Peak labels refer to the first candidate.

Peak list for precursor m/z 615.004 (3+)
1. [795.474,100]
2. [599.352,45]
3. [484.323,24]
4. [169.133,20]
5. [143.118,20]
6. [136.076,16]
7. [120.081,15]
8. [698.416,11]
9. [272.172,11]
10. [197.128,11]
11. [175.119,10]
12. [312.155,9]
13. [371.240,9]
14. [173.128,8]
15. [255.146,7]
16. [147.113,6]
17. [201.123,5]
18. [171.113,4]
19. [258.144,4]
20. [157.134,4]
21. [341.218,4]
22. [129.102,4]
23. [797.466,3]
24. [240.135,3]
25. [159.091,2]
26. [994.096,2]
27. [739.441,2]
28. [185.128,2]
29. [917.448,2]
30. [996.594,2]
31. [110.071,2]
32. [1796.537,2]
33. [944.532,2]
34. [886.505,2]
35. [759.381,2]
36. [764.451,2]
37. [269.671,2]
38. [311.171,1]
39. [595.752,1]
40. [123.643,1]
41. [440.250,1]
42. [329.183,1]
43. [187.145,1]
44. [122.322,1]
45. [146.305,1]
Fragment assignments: y1+ (175.12), y2+ (272.17), y3+ (371.24), y4+ (484.32), y5+ (599.35), y6+ (698.42), y7+ (795.47), b2+ (171.11), b3+ (258.14), y2-NH3+ (255.15), b3-H2O+ (240.14), b9-H2O+ (917.45), a2+ (143.12), int(PV-CO) (169.13), int(IS-CO) (173.13), int(PV) (197.13), int(IS) (201.12), int(PVD) (312.16), immonium Y (136.08)
Candidate: GISLENYASIPVDIVPR, very strong
Mods: none; Monoisotopic mass: 1841.9887 Da; Bond coverage: 9 of 16; Precursor neutral mass: 1841.990 Da

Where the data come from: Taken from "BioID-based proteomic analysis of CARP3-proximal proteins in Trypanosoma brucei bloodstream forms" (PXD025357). Sample origin: Trypanosoma brucei. Digest: trypsin. The instrument was Q Exactive. Fragments with a clear isotope pattern were recalculated as singly charged ions.